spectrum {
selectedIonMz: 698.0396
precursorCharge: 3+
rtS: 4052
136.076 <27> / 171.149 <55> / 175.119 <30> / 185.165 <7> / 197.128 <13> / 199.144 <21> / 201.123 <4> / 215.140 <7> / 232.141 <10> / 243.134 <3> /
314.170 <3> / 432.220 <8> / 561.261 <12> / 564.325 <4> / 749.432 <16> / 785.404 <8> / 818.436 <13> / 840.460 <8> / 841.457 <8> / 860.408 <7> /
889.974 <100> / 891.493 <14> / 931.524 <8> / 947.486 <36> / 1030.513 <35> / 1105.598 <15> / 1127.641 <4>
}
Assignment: VVDPLGRPIDGLGEIEAEGR [0.90]
Elemental formula: C90H150N26O31
Calculated mass: 2091.0960 Da
Precursor error: +0.4 ppm
Intensity explained: 69%
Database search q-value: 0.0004
Observed mass: 2091.097 Da
Residues whose order the peaks leave open: P4-D10, G11-L12, G13-I15, A17-E18
Fragment ions: 171.149 = a2 | 175.119 = y1 | 199.144 = b2 | 215.140 = internal-EI-CO | 232.141 = y2 | 243.134 = internal-EI | 314.170 = b3 | 432.220 = y4 | 561.261 = y5 | 860.408 = y8 | 889.974 = y17++ | 947.486 = y18++ | 1030.513 = y10

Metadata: Conditions of this sample: organism: Homo sapiens (ancient); material: dental calculus; extract: demineralized, SP3 protein extraction. The enzyme used for digestion was trypsin. Spectra were acquired on Q Exactive.